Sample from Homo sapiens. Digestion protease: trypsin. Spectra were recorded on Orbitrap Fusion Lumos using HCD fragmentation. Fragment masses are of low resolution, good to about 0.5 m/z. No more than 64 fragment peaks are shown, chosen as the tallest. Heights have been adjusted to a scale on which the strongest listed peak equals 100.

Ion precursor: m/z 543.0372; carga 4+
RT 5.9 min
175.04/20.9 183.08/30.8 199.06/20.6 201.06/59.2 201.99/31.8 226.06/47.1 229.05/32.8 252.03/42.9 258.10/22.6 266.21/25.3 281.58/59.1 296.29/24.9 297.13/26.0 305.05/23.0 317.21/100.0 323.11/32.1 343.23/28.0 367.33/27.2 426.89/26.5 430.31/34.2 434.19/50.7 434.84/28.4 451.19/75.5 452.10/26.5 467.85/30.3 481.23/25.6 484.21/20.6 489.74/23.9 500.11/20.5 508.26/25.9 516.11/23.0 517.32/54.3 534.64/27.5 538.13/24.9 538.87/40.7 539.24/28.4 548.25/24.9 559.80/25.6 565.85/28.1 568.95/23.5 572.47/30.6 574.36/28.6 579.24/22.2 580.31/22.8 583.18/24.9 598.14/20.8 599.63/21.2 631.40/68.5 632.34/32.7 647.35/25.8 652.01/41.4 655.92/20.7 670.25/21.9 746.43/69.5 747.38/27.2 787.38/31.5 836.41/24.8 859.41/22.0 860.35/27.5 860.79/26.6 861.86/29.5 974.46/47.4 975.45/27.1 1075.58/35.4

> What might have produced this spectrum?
{"KANHKGSENKTDLDNSIGIK": "firm"}

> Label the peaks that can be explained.
b2-NH3 at 183.08 | b4²⁺ at 226.06 | b3-NH3 at 297.13 | y3 at 317.21 | b8²⁺ at 426.89 | y4 at 430.31 | b4 at 451.19 | b4 13C at 452.10 | y5 at 517.32 | b10²⁺ at 548.25 | b5 at 579.24 | y6 at 631.40 | y6 13C at 632.34 | b12²⁺ at 655.92 | y7 at 746.43 | y7 13C at 747.38 | y8 at 859.41 | y9 at 974.46 | y9 13C at 975.45 | y10 at 1075.58

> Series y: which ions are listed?
y3, y4, y5, y6, y7, y8, y9 and y10.

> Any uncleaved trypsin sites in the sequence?
No cut occurred after K1, K5 and K10, so the count is 3.